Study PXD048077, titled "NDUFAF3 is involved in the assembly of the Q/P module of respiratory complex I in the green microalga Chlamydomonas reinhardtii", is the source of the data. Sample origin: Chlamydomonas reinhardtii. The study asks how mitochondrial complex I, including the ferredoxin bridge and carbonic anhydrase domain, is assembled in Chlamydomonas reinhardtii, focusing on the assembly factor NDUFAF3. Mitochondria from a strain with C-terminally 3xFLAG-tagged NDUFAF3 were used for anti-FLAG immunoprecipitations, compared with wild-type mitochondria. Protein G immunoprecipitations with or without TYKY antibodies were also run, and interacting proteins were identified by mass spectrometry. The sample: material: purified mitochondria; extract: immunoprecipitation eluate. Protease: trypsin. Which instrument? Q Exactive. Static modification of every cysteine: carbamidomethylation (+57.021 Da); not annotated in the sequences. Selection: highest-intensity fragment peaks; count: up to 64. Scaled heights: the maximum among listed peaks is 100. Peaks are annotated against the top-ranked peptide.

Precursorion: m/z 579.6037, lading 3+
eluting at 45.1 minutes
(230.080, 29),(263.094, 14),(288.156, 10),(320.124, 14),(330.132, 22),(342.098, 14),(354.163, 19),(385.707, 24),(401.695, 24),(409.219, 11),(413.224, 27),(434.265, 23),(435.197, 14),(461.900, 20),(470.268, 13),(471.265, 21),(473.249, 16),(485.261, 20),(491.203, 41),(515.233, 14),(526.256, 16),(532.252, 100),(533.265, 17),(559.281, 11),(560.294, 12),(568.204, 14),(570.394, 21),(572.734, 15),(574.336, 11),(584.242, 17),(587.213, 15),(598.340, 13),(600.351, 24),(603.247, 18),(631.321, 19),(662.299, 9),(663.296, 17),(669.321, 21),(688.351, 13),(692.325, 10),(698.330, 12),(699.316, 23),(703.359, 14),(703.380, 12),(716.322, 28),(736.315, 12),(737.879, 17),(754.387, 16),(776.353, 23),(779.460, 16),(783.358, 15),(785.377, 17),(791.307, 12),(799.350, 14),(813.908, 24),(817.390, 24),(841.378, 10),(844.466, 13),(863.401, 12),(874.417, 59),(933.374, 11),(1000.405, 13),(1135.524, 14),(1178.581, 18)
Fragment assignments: 435.197 y3 +EMR; 532.252 y4 +P; 817.390 y7 +N[Deamidated]GL; 874.417 y8 +G; 1135.524 y10 +NF; 716.322 b6; 863.401 b7 +F; 515.233 y4-NH3; 698.330 b6-H2O; 230.080 internal GN[Deamidated]G; 320.124 internal FGN[Deamidated]
Candidate: IMDEINFGN[Deamidated]GLPEMR - 0.60